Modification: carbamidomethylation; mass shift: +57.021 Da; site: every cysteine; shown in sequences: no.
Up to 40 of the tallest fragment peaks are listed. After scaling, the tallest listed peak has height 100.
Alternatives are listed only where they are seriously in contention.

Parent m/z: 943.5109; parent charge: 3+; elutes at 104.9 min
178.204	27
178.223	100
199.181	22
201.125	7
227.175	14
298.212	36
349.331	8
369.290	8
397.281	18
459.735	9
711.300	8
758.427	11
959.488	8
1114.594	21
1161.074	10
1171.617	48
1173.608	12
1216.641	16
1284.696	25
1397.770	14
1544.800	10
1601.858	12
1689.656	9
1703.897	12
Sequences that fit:
- LIAVIGDEDTVTGFLLGGIGELNK[GG]NR [0.90]
Mods: a diglycine remnant of ubiquitin on K24 | Precursor mass error: +1.0 ppm | Bond coverage: 9 of 25 | Measured neutral mass: 2827.511 Da | Residues the ladder does not order: I5-T12, G13-F14, G18-E21, L22-R26
Labelled peaks:
178.204	27 <?>
178.223	100 <?>
199.181	22 <a(2)>
201.125	7 <int(TV)>
227.175	14 <b(2)>
298.212	36 <b(3)>
349.331	8 <?>
369.290	8 <?>
397.281	18 <b(4)>
459.735	9 <?>
711.300	8 <?>
758.427	11 <y(5)>
959.488	8 <?>
1114.594	21 <y(9)>
1161.074	10 <?>
1171.617	48 <y(10)>
1173.608	12 <?>
1216.641	16 <?>
1284.696	25 <y(11)>
1397.770	14 <y(12)>
1544.800	10 <?>
1601.858	12 <y(14)>
1689.656	9 <?>
1703.897	12 <?>

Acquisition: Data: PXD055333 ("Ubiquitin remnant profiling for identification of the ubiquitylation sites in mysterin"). The sample was obtained from Homo sapiens. Recorded for this sample: strain: HEK293T; material: cells; genotype: mysterin wild type overexpression; extract: K-ε-GG ubiquitin remnant peptide enrichment. Protein cleavage by trypsin. Data were collected with HCD fragmentation on Orbitrap Fusion Lumos.